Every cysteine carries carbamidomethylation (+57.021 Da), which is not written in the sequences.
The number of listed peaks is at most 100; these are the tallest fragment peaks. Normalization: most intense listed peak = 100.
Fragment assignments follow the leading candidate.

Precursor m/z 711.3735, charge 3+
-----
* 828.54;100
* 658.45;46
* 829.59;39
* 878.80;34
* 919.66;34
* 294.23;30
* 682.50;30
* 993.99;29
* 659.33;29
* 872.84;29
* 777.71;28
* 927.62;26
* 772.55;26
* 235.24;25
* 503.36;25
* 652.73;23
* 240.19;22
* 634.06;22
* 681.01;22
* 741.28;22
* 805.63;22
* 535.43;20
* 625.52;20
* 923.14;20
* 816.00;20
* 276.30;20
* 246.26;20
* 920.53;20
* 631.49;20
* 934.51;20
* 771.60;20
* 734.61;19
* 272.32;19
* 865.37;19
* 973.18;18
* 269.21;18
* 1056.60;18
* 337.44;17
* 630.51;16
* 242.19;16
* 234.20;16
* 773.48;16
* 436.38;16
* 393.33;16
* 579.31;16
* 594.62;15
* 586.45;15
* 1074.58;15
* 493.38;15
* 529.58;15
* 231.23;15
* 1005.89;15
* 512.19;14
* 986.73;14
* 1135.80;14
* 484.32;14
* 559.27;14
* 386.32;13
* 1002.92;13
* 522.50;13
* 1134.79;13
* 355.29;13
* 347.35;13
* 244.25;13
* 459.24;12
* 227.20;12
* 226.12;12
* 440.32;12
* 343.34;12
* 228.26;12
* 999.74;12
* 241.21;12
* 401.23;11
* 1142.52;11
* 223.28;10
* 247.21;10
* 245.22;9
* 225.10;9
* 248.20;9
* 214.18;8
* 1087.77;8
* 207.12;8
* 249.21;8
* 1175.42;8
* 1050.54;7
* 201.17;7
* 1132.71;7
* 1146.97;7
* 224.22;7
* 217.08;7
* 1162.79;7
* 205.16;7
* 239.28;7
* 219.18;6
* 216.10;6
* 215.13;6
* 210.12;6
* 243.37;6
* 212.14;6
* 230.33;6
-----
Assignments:
ion	m/z
y7+	828.54
y5+	658.45
y7+ isotope	829.59
y2+	294.23
y8+	927.62
b9++ or y4-H2O+	503.36
b8+	934.51
y6+	771.60
y3+	393.33
a2+	207.12
b2-H2O+	217.08
Hits:
1. M(+15.99)SEEKLAEAEAVGLHKVFK - 99%
PTMs: oxidation on M1 | Monoisotopic mass: 2131.0983 Da | Share of listed intensity explained: 20% | Bonds covered: 7 of 18 | Species: Gallus gallus | Measured neutral mass: 2131.099 Da | Order not shown by the fragments: M1-E8, A9-A11, H15-K16, F18-K19

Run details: Taxon: Gallus gallus. The study uses SILAC-based quantitative proteomics to characterise the protein composition of the mitotic chromosome scaffold in chicken cells. Heavy-labelled (Arg10/Lys8) and light samples are mixed and measured together, so each run holds several conditions. Peptides were produced with trypsin as the protease. Acquisition was done on LTQ Orbitrap Velos. MS2 resolution: low (0.5 m/z tolerance).